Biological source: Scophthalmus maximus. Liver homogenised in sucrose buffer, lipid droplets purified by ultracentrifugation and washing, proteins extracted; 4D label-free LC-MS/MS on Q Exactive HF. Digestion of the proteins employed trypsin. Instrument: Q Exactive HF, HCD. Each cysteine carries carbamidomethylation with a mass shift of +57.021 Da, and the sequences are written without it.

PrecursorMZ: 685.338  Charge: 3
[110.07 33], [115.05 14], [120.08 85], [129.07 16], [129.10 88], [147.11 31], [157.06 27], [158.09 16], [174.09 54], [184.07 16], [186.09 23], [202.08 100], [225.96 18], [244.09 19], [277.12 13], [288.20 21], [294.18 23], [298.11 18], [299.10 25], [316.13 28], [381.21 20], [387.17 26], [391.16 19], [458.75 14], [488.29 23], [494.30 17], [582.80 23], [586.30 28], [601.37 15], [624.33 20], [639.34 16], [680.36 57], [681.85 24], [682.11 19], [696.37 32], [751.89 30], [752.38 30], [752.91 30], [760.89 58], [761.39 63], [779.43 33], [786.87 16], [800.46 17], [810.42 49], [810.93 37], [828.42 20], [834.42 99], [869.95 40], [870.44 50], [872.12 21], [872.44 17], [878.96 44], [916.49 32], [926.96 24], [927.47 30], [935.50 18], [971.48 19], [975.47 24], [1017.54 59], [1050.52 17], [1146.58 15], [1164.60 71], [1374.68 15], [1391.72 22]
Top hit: NSNAFENIFTHVGELSFK (99%)
Modified residues: none | Chemical formula: C93H136N24O29 | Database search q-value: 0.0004 | Termini: one end was not made by the enzyme | Residues whose order the peaks leave open: N1-S2, G13-E14
Assigned peaks: 147.11 -> y1+; 294.18 -> y2+; 381.21 -> y3+; 494.30 -> y4+; 680.36 -> y6+; 779.43 -> y7+; 916.49 -> y8+; 458.75 -> y8++; 1017.54 -> y9+; 1164.60 -> y10+; 582.80 -> y10++; 639.34 -> y11++; 1391.72 -> y12+; 696.37 -> y12++; 760.89 -> y13++; 834.42 -> y14++; 869.95 -> y15++; 926.96 -> y16++; 202.08 -> b2+; 316.13 -> b3+; 387.17 -> b4+; 129.10 -> y1-H2O+; 1146.58 -> y10-H2O+; 751.89 -> y13-H2O++; 752.38 -> y13-NH3++; 184.07 -> b2-H2O+; 298.11 -> b3-H2O+; 299.10 -> b3-NH3+; 174.09 -> a2+; 158.09 -> int NA-CO; 186.09 -> int NA; 244.09 -> int EN; 277.12 -> int FE; 391.16 -> int FEN; 110.07 -> imm. H; 120.08 -> imm. F; 761.39 -> y13++ 13C; 927.47 -> y16++ 13C